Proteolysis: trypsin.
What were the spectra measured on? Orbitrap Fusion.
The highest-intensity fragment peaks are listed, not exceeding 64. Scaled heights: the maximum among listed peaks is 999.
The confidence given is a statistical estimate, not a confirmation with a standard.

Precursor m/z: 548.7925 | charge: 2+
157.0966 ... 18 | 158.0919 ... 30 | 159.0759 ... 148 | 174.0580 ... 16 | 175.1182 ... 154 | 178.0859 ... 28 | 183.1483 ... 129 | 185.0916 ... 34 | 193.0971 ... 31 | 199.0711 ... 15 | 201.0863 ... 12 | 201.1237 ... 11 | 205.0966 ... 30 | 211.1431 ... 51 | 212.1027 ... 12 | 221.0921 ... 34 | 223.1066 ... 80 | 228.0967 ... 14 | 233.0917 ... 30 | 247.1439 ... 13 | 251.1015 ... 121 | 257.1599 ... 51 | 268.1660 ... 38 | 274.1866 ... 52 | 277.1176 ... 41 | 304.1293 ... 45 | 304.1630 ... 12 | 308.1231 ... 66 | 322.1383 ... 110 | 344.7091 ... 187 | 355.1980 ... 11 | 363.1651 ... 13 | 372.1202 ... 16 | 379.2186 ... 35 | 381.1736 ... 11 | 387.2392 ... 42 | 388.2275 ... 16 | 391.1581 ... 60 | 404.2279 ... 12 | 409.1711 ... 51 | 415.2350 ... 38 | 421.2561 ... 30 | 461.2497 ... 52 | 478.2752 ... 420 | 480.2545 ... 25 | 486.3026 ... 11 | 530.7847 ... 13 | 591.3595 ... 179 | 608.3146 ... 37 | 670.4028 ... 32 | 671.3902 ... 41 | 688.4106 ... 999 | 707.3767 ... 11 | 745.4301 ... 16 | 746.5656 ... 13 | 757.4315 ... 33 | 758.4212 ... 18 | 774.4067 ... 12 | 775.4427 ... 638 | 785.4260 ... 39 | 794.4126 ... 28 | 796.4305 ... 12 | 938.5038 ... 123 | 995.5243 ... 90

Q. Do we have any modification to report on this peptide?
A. None to report.

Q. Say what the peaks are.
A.
175.1182: y1 +R
274.1866: y2 +V
421.2561: y3 +F
478.2752: y4 +G
591.3595: y5 +I
688.4106: y6 +P
344.7091: y6^2
775.4427: y7 +S
388.2275: y7^2
938.5038: y8 +Y
995.5243: y9 +G
159.0759: b2 +TG
322.1383: b3 +Y
409.1711: b4 +S
158.0919: y1-NH3
257.1599: y2-NH3
404.2279: y3-NH3
461.2497: y4-NH3
671.3902: y6-NH3
757.4315: y7-H2O
758.4212: y7-NH3
379.2186: y7-H2O^2
304.1293: b3-H2O
391.1581: b4-H2O
381.1736: a4
157.0966: int(SP-CO)
183.1483: int(PI-CO)
185.0916: int(SP)
193.0971: int(GY-CO)
205.0966: int(GF)
211.1431: int(PI)
221.0921: int(GY)
223.1066: int(YS-CO)
233.0917: int(YS-H2O)
247.1439: int(FV)
251.1015: int(YS)
268.1660: int(PIG)
304.1630: int(GFV)
308.1231: int(GYS)
355.1980: int(SPIG)
415.2350: int(PIGF)

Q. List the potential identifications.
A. TGYSPIGFVR
Estimated confidence: confident, 99%
Not ruled out: none in contention

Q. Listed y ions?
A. y1, y2, y3, y4, y5, y6, y7, y8 and y9.

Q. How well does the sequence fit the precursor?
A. By calculation the m/z is 548.7929, which means an error of -0.8 ppm.